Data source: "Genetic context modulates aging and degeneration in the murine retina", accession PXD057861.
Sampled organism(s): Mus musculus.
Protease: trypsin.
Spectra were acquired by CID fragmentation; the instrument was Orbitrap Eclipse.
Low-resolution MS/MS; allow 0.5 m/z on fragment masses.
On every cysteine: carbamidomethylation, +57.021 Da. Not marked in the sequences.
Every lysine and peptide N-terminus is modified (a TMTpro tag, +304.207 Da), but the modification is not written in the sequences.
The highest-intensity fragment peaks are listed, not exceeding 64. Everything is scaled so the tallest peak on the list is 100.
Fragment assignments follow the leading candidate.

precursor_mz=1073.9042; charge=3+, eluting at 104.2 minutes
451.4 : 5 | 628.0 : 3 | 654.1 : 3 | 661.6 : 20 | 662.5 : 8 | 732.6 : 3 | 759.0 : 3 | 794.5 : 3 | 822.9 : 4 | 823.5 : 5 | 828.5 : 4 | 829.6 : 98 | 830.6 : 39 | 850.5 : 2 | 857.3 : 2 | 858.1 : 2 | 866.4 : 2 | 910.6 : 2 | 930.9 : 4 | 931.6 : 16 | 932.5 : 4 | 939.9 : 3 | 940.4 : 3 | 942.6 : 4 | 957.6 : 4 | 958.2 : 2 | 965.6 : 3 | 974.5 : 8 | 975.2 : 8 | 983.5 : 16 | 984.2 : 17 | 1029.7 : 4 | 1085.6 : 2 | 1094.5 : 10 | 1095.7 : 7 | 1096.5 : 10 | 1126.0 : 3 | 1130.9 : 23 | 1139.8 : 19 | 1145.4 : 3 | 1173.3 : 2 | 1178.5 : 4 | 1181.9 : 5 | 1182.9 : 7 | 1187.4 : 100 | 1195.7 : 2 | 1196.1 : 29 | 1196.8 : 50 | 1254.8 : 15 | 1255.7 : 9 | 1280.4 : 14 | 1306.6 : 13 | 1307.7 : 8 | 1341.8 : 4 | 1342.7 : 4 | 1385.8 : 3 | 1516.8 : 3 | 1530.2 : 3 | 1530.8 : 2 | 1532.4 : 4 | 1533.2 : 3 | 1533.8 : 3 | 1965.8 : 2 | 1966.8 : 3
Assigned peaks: 451.4: y1+; 661.6: y3+; 732.6: y4+; 829.6: y5+; 942.6: y6+; 1029.7: y7+; 1254.8: y9+; 628.0: y9++; 1341.8: y10+; 957.6: y15++; 1145.4: y18++; 794.5: b4+; 1094.5: b6+; 1306.6: b8+; 1516.8: b10+; 759.0: b10++; 822.9: b11++; 866.4: b12++; 939.9: b13++; 1965.8: b14+; 983.5: b14++; 1139.8: b17++; 1196.1: b18++; 1280.4: b20++; 930.9: b13-H2O++; 974.5: b14-H2O++; 931.6: b5+ or b13-NH3++; 1130.9: b17-H2O++ or b17-NH3++; 1187.4: b18-H2O++ or b18-NH3++; 662.5: y3+ M+1; 830.6: y5+ M+1; 1095.7: b6+ M+1; 1255.7: y9+ M+1; 1307.7: b8+ M+1; 1342.7: y10+ M+1; 1966.8: b14+ M+1
Assignment: MTEQHYPDPIQSFSPQSIPAPLK
Chance of being right: 0.99
PTMs: only the fixed ones
Calculated monoisotopic mass: 3218.6931 Da
Backbone bonds with an ion: 15 of 22
Organism: Mus musculus
Measured neutral mass: 3218.691 Da
Residues whose order the peaks leave open: M1-Q4, P7-D8, P9-I10, P15-Q16, P21-L22